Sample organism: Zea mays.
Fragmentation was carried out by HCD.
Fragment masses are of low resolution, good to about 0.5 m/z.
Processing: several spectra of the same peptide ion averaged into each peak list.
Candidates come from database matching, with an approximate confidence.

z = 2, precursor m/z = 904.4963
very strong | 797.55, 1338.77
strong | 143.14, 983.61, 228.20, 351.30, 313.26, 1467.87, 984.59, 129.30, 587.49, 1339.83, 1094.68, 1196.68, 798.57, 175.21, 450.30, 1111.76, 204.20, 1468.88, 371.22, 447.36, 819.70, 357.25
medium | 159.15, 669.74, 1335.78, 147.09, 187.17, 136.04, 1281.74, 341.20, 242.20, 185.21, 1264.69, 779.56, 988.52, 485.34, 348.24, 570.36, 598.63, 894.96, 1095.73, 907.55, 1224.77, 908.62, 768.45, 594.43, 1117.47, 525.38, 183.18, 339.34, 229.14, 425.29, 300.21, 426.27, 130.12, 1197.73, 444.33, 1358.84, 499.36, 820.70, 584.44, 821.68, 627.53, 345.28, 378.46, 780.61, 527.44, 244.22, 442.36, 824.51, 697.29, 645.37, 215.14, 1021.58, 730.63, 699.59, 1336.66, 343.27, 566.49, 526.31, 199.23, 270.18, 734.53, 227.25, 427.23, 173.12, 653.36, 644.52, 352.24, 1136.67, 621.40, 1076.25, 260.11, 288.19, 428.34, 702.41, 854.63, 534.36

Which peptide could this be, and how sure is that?
VAGIEGGLQWPLHVFGK - 99%

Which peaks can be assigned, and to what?
* 147.09 = y1
* 204.20 = y2
* 351.30 = y3
* 450.30 = y4
* 587.49 = y5
* 797.55 = y7
* 983.61 = y8
* 1111.76 = y9
* 1224.77 = y10
* 1281.74 = y11
* 1338.77 = y12
* 1467.87 = y13
* 734.53 = y13²⁺
* 819.70 = y15²⁺
* 228.20 = b3
* 341.20 = b4
* 527.44 = b6
* 584.44 = b7
* 1358.84 = b13
* 129.30 = y1-H2O
* 187.17 = y2-NH3
* 570.36 = y5-NH3
* 779.56 = y7-H2O
* 1094.68 = y9-NH3
* 143.14 = a2
* 313.26 = a4
* 442.36 = a5
* 499.36 = a6
* 159.15 = imm W
* 352.24 = y3 iso1
* 798.57 = y7 iso1
* 984.59 = y8 iso1
* 1095.73 = y9-NH3 iso1
* 1339.83 = y12 iso1
* 1468.88 = y13 iso1